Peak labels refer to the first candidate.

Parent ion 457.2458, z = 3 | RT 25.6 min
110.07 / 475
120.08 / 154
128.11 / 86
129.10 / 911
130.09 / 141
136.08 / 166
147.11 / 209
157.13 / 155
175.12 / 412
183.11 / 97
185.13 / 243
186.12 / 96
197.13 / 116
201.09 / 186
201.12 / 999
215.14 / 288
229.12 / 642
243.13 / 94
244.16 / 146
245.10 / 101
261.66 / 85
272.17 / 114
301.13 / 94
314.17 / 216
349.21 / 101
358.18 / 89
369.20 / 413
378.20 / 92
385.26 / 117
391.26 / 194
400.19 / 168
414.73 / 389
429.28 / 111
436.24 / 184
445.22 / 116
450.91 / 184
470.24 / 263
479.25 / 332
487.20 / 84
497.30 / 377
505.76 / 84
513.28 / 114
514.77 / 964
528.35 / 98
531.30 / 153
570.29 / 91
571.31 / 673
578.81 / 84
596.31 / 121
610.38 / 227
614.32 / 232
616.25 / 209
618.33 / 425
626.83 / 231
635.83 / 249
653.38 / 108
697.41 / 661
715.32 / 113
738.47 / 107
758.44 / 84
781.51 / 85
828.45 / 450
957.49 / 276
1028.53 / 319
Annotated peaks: y1 (175.12) | y3 (369.20) | y4 (497.30) | y5 (610.38) | y6 (697.41) | y6^2 (349.21) | y7 (828.45) | y7^2 (414.73) | y8 (957.49) | y8^2 (479.25) | y9 (1028.53) | y9^2 (514.77) | y10^2 (571.31) | y11^2 (635.83) | b2 (229.12) | y8-H2O^2 (470.24) | y9-H2O^2 (505.76) | y11-H2O^2 (626.83) | a2 (201.12) | IA-CO internal (157.13) | IA internal (185.13) | KG internal (186.12) | AE internal (201.09) | EIA internal (314.17) | immonium H (110.07)
Candidates: {"VEIAEMSLKGHR": 0.99}
Modified residues: none; Calculated monoisotopic mass: 1368.7184 Da; Error: -2.0 ppm; Intensity explained: 60%

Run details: Sample details: run type: standard. Fragmentation was carried out by HCD. The sample consists of synthetic peptides.